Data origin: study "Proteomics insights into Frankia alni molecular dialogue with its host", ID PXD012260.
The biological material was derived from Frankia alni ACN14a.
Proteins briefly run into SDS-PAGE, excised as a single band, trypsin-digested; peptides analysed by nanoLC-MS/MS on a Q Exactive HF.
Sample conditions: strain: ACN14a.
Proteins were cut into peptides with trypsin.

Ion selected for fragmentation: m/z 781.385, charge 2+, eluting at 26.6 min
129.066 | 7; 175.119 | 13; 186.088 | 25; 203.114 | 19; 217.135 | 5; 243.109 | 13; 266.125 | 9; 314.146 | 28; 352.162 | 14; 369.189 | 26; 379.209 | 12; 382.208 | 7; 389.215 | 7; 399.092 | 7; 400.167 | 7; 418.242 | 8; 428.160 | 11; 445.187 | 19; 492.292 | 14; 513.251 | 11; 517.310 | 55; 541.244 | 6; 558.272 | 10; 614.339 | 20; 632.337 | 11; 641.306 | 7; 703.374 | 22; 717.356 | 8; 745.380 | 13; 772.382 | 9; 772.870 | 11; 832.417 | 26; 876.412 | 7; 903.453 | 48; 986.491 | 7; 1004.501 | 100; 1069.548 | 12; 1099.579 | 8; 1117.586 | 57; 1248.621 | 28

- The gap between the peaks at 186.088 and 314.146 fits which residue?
  The peaks are 128.058 apart, matching glutamine (Q) with residue mass 128.059.

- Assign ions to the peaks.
  418.242 = y3 +RDK, 517.310 = y4 +V, 632.337 = y5 +D, 703.374 = y6 +A, 832.417 = y7 +E, 903.453 = y8 +A, 1004.501 = y9 +T, 1117.586 = y10 +L, 1248.621 = y11 +M, 717.356 = y13++ +GQ, 129.066 = b2 +AG, 186.088 = b3 +G, 314.146 = b4 +Q, 445.187 = b5 +M, 558.272 = b6 +L, 986.491 = y9-H2O, 1099.579 = y10-H2O, 428.160 = b5-NH3, 541.244 = b6-NH3, 641.306 = b7-H2O, 772.382 = precursor-H2O++, 772.870 = precursor-NH3++, 243.109 = internal GGQ

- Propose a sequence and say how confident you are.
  {"AGGQMLTAEADVRDK": 0.99}

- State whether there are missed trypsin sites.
  Yes: after R13 (1 in all).

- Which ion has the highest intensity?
  The signal at m/z 1004.501 corresponds to y9, namely the last 9 residues (TAEADVRDK), charge 1+.

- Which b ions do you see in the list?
  b2, b3, b4, b5 and b6.

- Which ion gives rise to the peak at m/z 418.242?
  m/z 418.242: y3, the last 3 residues (RDK), charge 1+.